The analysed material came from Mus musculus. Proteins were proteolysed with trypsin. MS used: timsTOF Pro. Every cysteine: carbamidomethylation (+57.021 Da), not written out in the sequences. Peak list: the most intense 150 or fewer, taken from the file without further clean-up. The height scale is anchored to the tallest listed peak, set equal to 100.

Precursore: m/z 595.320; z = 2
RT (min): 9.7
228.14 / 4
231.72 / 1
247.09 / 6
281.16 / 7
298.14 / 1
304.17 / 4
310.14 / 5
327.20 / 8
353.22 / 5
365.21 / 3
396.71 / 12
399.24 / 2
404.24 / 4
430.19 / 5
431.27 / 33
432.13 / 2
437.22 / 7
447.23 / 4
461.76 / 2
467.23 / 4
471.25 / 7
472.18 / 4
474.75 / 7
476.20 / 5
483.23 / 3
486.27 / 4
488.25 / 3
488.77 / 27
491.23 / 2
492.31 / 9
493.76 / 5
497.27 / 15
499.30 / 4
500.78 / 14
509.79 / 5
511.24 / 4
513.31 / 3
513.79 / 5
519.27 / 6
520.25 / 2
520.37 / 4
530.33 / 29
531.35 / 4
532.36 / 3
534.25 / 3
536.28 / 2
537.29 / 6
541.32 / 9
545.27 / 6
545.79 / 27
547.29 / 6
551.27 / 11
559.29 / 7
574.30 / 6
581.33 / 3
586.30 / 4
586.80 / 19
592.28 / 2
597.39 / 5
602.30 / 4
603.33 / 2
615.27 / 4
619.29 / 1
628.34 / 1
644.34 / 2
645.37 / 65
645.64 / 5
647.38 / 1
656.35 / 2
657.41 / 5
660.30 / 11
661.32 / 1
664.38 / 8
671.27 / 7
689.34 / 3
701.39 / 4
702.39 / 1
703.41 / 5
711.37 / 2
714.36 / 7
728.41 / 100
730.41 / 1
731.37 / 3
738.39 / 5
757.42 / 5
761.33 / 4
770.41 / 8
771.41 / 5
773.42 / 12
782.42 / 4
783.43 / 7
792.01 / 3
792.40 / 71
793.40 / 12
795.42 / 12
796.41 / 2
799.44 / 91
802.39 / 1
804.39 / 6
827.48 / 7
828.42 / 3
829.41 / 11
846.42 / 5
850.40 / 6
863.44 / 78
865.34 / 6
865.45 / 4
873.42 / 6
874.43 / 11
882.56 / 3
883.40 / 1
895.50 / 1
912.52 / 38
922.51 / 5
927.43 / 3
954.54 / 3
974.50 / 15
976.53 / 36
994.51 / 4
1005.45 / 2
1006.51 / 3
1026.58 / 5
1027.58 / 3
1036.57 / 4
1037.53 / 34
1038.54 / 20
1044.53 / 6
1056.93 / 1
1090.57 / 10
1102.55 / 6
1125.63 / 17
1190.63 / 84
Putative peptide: VNLAM[Oxidation]DVGKAR
P(correct): 99%
Modified residues: oxidation on M5
Monoisotopic mass: 1188.6285 Da
Cleavages seen: 7 of 10
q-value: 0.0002
Source protein: Pyruvate kinase PKM (Pkm, P52480)
Protein positions: 490-500
Neutral mass: 1188.625 Da
Residues the ladder does not order: G8-R11
Peak annotations: 327.20 is b3, 396.71 is y7++, 431.27 is y4, 488.77 is y9++, 513.31 is y5-NH3, 513.79 is y10-CH4SO++, 530.33 is y5, 545.27 is b5, 545.79 is y10++, 586.80 is parent-NH3++, 628.34 is y6-NH3, 645.37 is y6, 660.30 is b6, 728.41 is y7-CH4SO, 792.40 is y7, 793.40 is y7 M+1, 799.44 is y8-CH4SO, 846.42 is y8-NH3, 863.44 is y8, 912.52 is y9-CH4SO, 976.53 is y9, 1090.57 is y10